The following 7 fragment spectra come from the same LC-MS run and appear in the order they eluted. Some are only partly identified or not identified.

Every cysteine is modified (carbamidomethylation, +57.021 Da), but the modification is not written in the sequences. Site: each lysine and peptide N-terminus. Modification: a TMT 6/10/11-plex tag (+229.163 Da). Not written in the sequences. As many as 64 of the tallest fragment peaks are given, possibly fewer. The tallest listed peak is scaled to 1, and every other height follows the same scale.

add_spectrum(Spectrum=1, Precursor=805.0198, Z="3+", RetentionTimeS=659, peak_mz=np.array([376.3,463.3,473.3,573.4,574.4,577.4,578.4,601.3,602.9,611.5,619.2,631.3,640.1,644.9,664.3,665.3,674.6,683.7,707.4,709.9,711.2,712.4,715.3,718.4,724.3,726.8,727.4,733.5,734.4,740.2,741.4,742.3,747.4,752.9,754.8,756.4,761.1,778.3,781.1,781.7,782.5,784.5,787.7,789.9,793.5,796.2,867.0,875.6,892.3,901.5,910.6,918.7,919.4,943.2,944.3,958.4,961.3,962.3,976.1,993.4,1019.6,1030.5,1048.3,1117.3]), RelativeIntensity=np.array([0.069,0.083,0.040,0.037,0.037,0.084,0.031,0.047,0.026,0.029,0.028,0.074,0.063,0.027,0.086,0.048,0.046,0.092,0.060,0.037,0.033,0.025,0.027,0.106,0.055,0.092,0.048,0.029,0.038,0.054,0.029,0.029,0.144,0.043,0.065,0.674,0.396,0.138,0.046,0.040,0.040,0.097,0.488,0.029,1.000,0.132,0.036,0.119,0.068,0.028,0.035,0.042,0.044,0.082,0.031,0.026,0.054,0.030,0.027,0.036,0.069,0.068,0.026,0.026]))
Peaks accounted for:
376.3	y1
463.3	y2
577.4	y3
664.3	y4
778.3	y5
993.4	y7
683.7	y12^2+
726.8	y13^2+
961.3	b7
1048.3	b8
761.1	b14^2+
875.6	b16^2+
578.4	y3 isotope
665.3	y4 isotope
962.3	b7 isotope
Likeliest peptide: MSGGS(+79.97)TMSSGGGNTNNSNSK
P(correct): 0.60
Other possibilities: MS(+79.97)GGSTMSSGGGNTNNSNSK - 0.25; MSGGST(+79.97)MSSGGGNTNNSNSK - 0.10
Taxon: Homo sapiens

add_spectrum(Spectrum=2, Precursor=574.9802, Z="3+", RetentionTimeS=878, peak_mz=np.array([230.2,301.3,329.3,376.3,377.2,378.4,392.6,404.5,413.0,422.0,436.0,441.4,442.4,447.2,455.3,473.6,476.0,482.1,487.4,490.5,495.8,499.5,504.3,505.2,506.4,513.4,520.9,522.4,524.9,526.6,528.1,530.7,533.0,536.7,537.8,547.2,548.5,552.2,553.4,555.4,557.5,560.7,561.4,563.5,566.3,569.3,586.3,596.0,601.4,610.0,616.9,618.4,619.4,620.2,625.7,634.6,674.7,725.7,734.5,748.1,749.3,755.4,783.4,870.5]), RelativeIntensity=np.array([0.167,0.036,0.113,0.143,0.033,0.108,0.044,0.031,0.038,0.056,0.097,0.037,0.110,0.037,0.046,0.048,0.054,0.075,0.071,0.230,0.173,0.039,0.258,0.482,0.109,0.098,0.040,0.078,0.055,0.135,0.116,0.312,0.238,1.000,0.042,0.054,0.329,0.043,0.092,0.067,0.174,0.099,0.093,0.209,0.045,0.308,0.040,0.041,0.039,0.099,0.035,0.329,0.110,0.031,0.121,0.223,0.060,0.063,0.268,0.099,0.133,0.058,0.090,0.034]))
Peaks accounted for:
376.3	y1
505.2	y2
618.4	y3
755.4	y4
378.4	y4^2+
422.0	y5^2+
586.3	b3
441.4	b5^2+
553.4	b7^2+
610.0	b8^2+
455.3	b2-H2O
783.4	b5-H3PO4
870.5	b6-H3PO4
436.0	b6-H3PO4^2+
504.3	b7-H3PO4^2+
625.7	y8^2+ or b9-H3PO4^2+
377.2	y1 isotope
506.4	y2 isotope
619.4	y3 isotope
Likeliest peptide: RSLT(+79.97)NSHLEK
P(correct): 0.50
Other possibilities: RSLTNS(+79.97)HLEK - 0.25; RS(+79.97)LTNSHLEK - 0.20
Taxon: Homo sapiens

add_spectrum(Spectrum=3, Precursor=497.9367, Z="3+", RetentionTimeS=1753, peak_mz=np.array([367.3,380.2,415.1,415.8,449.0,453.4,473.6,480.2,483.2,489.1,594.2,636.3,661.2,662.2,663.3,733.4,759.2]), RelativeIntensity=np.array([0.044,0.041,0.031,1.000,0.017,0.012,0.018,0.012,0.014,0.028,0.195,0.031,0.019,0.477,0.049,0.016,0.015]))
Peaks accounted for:
636.3	y3
733.4	y4
367.3	y4^2+
415.8	y5^2+
662.2	b4
759.2	b5
661.2	b5-H3PO4
663.3	b4 isotope
Likeliest peptide: S(+79.97)PPAPPPYK
P(correct): 0.90
Calculated monoisotopic mass: 1490.7940 Da
Bonds covered: 3 of 8
Taxon: Homo sapiens
Residues whose order the peaks leave open: S1-A4, P7-K9

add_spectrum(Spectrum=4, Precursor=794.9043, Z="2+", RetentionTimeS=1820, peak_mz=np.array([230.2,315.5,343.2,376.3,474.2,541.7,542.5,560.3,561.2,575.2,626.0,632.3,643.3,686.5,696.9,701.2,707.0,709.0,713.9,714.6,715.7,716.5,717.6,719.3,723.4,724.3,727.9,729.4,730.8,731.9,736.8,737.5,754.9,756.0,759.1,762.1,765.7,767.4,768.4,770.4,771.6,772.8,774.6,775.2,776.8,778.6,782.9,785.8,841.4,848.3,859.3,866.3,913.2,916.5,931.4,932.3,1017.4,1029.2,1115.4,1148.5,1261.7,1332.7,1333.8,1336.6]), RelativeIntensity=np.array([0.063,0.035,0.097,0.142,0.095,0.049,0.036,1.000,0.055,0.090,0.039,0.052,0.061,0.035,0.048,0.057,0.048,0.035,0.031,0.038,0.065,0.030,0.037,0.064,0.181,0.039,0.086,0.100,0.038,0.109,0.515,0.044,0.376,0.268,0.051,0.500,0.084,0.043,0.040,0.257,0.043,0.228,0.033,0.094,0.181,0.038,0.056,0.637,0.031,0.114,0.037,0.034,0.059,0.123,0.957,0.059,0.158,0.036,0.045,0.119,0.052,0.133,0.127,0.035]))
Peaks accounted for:
376.3	y1
560.3	y3
343.2	b1
474.2	b2
575.2	b3
632.3	b4
719.3	b5
848.3	b6
643.3	y4-H3PO4
859.3	y6-H3PO4
916.5	y7-H3PO4
1017.4	y8-H3PO4
1148.5	y9-H3PO4
701.2	b5-H2O
931.4	b7-H3PO4
785.8	precursor-H2O^2+
561.2	y3 isotope
932.3	b7-H3PO4 isotope
Likeliest peptide: LMTGSET(+79.97)PSK
P(correct): 0.99
Calculated monoisotopic mass: 1587.7985 Da
Bonds covered: 8 of 9
Taxon: Homo sapiens
Residues whose order the peaks leave open: P8-S9

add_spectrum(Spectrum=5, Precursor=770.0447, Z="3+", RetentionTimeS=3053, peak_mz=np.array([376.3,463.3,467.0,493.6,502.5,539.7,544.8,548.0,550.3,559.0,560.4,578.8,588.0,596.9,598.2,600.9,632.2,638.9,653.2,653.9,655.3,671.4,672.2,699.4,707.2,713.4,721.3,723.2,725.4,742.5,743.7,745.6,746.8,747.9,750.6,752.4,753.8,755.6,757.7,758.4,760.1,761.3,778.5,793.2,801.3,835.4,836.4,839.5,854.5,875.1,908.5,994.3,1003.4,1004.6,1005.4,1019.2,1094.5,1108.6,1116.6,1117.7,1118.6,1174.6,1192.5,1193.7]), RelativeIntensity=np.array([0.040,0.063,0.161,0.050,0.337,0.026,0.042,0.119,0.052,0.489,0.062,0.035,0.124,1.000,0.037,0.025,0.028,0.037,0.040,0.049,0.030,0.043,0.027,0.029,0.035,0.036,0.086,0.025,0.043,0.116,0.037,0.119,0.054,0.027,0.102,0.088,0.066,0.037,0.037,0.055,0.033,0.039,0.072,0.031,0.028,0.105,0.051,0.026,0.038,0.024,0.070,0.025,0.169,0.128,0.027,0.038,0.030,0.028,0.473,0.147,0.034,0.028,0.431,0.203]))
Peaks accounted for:
376.3	y1
463.3	y2
1192.5	y8
596.9	y8^2+
801.3	y13^2+
778.5	b5
835.4	b6
467.0	b7^2+
1003.4	b8
502.5	b8^2+
1116.6	b9
559.0	b9^2+
758.4	b13^2+
1094.5	y8-H3PO4
1174.6	y8-H2O
548.0	y8-H3PO4^2+
588.0	y8-H2O^2+
752.4	y13-H3PO4^2+
836.4	b6 isotope
1117.7	b9 isotope
Likeliest peptide: FSDQAGPAIPTSNS(+79.97)YSK
P(correct): 0.45
Other possibilities: FSDQAGPAIPTS(+79.97)NSYSK - 0.30; FSDQAGPAIPTSNSYS(+79.97)K - 0.10; FSDQAGPAIPTSNSY(+79.97)SK - 0.05
Taxon: Homo sapiens

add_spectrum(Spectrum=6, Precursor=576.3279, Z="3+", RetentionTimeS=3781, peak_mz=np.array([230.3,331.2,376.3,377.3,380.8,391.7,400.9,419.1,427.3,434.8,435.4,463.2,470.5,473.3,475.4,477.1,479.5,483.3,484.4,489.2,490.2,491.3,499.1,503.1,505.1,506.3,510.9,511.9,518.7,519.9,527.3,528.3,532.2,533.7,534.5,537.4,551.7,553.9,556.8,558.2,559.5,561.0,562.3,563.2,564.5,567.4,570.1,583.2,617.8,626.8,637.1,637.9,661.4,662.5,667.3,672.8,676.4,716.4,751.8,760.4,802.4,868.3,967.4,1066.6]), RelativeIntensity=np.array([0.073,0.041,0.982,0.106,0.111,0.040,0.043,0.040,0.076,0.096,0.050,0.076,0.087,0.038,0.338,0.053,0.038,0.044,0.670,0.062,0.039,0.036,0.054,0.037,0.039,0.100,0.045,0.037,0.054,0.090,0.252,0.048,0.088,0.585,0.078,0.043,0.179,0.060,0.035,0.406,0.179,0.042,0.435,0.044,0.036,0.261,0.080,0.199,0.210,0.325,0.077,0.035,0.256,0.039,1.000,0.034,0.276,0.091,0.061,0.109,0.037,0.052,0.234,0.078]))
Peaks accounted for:
376.3	y1
475.4	y2
562.3	y3
661.4	y4
331.2	y4^2+
760.4	y5
380.8	y5^2+
868.3	b6
434.8	b6^2+
967.4	b7
484.4	b7^2+
1066.6	b8
533.7	b8^2+
583.2	b9^2+
626.8	b10^2+
676.4	b11^2+
473.3	b3-H2O
617.8	b10-H2O^2+
667.3	b11-H2O^2+
463.2	a3
377.3	y1 isotope
563.2	y3 isotope
Likeliest peptide: SSSS(+79.97)PLVVVSVK
P(correct): 0.95
Calculated monoisotopic mass: 1725.9683 Da
Bonds covered: 6 of 11
Taxon: Homo sapiens
Residues whose order the peaks leave open: S1-L6

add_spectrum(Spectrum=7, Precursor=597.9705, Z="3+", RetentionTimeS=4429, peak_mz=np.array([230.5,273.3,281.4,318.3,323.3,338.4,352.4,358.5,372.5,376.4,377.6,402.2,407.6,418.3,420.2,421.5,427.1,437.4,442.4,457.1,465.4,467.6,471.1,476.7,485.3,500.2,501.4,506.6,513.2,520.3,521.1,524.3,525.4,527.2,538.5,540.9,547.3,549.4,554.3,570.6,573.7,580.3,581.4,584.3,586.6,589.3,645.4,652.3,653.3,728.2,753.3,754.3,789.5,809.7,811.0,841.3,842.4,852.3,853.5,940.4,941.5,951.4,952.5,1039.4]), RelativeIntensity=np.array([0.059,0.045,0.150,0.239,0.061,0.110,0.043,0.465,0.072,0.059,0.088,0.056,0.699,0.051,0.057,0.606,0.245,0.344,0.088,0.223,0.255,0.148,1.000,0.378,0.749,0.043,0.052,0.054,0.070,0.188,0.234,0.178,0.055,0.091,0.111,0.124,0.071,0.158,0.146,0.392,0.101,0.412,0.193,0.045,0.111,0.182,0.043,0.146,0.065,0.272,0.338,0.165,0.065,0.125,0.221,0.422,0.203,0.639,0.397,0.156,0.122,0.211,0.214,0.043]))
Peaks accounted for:
524.3	y3
652.3	y4
753.3	y5
852.3	y6
427.1	y6^2+
951.4	y7
476.7	y7^2+
645.4	b3
841.3	b5
940.4	b6
1039.4	b7
520.3	b7^2+
570.6	b8^2+
728.2	b10^2+
809.7	b11^2+
547.3	b3-H3PO4
471.1	b6^2+ or b7-H3PO4^2+
525.4	y3 isotope
653.3	y4 isotope
754.3	y5 isotope
842.4	b5 isotope
853.5	y6 isotope
Likeliest peptide: AYT(+79.97)PVVVTQWYR
P(correct): 0.90
Other possibilities: AY(+79.97)TPVVVTQWYR - 0.05
Calculated monoisotopic mass: 1790.8960 Da
Bonds covered: 8 of 11
Taxon: Homo sapiens
Residues whose order the peaks leave open: A1-T3, P4-V5

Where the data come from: The sample was prepared from Homo sapiens. Nuclear/cytosolic fractionation; LysC/trypsin digestion, TMT labelling and pooling, Fe-NTA phosphopeptide enrichment, high-pH reversed-phase fractionation (6 fractions); nanoLC on Accucore150 C18, Orbitrap Fusion Lumos, SPS-MS3 TMT. Sample details: strain: HEK293T; material: cells; extract: phosphopeptide enrichment (Fe-NTA); fraction: 6. The peptides result from digestion with trypsin. For these measurements the instrument was Orbitrap Fusion Lumos and fragmentation was done by CID. Fragments were measured at unit resolution, so match them within 0.5 m/z.